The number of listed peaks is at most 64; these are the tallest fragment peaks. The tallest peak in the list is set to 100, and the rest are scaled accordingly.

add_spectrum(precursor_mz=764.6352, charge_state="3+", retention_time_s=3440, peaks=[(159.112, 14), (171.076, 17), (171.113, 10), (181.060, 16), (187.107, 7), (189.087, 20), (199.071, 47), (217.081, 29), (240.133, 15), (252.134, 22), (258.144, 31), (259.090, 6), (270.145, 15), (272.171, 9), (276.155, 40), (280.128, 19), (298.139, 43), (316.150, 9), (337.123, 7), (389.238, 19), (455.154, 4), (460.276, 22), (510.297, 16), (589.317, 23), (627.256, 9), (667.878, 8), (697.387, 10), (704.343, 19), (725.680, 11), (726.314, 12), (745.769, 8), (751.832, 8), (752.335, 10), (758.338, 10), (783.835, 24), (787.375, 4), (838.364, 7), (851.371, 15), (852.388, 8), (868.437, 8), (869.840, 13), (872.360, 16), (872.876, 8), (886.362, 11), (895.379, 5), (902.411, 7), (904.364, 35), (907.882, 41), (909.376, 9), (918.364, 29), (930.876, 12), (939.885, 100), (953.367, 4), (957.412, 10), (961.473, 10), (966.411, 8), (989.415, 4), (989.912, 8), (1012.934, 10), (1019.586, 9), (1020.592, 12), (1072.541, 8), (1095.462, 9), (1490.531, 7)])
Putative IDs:
  ESVAS(+79.97)GDDRAEEDM(+15.99)DEALEK, possible
  ESVAS(+79.97)GDDRAEEDM(+15.99)DEAIEK, possible
Neutral mass: 2290.884 Da
Annotation (first sequence): 159.11 -> SV-CO internal, 171.11 -> VA internal, 187.11 -> SV internal, 189.09 -> a2, 199.07 -> b2-H2O, 217.08 -> b2, 258.14 -> y2-H2O, 259.09 -> EE internal, 276.16 -> y2, 298.14 -> b3-H2O, 316.15 -> b3, 389.24 -> y3, 460.28 -> y4, 589.32 -> y5, 704.34 -> y6, 726.31 -> y12 2+, 751.83 -> y13-CH4SO 2+, 752.34 -> y13-CH4SO 2+ isotope, 783.84 -> y13 2+, 851.37 -> y7, 869.84 -> y15 2+, 902.41 -> y8-CH4SO, 904.36 -> y16-H3PO4 2+, 939.89 -> y17-H3PO4 2+, 953.37 -> y16 2+, 966.41 -> y8, 989.42 -> y18-H3PO4 2+, 989.91 -> y18-H3PO4 2+ isotope, 1095.46 -> y9

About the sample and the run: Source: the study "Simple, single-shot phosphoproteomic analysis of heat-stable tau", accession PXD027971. Organisms in this study: Macaca mulatta and Rattus norvegicus. Sample details: material: dorsolateral prefrontal cortex; time: 28.6 years of age; age group: aged; extract: heat-stable fraction, TiO2 phosphopeptide enrichment. The enzyme used for digestion was trypsin. The mass spectrometer was Q Exactive.